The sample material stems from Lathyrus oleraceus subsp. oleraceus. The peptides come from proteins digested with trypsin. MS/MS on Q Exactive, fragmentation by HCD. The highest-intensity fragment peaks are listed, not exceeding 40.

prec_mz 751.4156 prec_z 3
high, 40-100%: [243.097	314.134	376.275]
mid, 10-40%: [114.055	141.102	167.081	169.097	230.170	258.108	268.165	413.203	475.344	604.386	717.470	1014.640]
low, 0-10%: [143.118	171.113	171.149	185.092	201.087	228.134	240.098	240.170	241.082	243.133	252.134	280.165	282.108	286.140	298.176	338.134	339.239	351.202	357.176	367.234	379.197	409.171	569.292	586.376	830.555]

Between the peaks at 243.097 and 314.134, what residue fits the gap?
For a gap of 71.037, the match is alanine (A), with residue mass 71.037.

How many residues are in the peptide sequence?
19 residues.

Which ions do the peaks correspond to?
[(376.28, "y1"), (475.34, "y2"), (604.39, "y3"), (717.47, "y4"), (830.56, "y5"), (1014.64, "y7"), (114.06, "b1"), (243.10, "b2"), (314.13, "b3"), (413.20, "b4"), (586.38, "y3-H2O"), (286.14, "a3"), (141.10, "int. PA-CO"), (143.12, "int. AV-CO"), (167.08, "int. PS-H2O"), (169.10, "int. PA"), (171.11, "int. AV"), (185.09, "int. PS"), (201.09, "int. EA"), (228.13, "int. VQ"), (240.10, "int. QE-H2O"), (243.13, "int. IE"), (258.11, "int. QE"), (268.17, "int. PAV"), (280.17, "int. PSL-H2O"), (298.18, "int. PSL"), (357.18, "int. VQE"), (367.23, "int. PAVV"), (569.29, "int. PAVVSD"), (230.17, "cleaved tag")]

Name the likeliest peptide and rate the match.
(ac)-AEAVQEPAVVSDPSLIEVK(tmt), 99%

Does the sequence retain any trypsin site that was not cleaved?
Missed sites: 0.

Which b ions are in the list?
b1, b2, b3 and b4.

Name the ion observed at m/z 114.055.
At m/z 114.055: b1, corresponding to the first residue (A), charge 1+.